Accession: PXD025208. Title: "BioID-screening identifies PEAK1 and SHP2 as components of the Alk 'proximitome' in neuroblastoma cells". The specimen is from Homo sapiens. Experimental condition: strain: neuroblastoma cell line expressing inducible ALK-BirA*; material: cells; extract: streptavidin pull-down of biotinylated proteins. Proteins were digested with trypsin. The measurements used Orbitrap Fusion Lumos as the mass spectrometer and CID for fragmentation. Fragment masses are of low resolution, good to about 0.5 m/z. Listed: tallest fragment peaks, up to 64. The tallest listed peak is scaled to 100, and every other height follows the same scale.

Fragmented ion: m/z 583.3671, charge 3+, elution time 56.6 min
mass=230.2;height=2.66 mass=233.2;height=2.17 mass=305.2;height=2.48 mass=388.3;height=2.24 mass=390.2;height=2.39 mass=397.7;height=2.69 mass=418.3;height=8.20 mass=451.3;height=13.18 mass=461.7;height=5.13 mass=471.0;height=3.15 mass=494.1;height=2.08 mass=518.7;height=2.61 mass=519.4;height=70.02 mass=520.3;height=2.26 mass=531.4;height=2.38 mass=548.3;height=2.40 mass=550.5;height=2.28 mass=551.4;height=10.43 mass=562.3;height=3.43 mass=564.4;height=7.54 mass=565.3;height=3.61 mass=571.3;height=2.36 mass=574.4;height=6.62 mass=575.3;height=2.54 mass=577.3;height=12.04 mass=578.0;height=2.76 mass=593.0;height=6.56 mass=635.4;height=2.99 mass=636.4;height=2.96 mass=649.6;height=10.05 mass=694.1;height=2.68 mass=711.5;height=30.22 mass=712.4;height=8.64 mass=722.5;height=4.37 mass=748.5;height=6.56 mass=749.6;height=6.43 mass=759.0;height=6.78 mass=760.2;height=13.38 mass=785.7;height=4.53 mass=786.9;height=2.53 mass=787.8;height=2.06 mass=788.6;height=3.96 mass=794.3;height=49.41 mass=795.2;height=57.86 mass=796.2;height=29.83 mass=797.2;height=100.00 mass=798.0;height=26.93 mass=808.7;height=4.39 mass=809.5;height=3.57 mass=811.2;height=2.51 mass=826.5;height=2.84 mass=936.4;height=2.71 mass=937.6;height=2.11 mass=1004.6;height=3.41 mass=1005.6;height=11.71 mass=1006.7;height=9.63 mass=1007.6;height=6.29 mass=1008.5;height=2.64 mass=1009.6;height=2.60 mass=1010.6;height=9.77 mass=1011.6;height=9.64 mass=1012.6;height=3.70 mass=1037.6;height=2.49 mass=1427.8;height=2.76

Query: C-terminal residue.
K = lysine.

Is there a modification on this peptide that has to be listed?
Yes. On the peptide: a TMTpro tag on the N-terminus, a TMTpro tag on K2 and a TMTpro tag on K7.

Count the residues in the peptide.
Length: 7 residues.

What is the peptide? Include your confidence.
1. [+304.2071]-GK[+304.2071]QDFLK[+304.2071]: high

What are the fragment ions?
y1 451.3, b4^2 519.4, y2 564.4, y2 13C 565.3, prec-H2O^3 577.3, b5^2 593.0, b6^2 649.6, y6^2 694.1, y3 711.5, y3 13C 712.4, b2 794.3, y4 826.5, b4 1037.6

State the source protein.
RANBP2-like and GRIP domain-containing protein 1 (RGPD1, P0DJD0), residues 356 to 362; the same sequence is also encoded elsewhere (other genes: 6).

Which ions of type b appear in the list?
b2, b4, b5 and b6.

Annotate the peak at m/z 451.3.
Ion: y1. m/z: 451.3. Corresponds to the last residue (K), charge 1+.

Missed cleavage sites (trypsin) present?
The count is 1, after K2.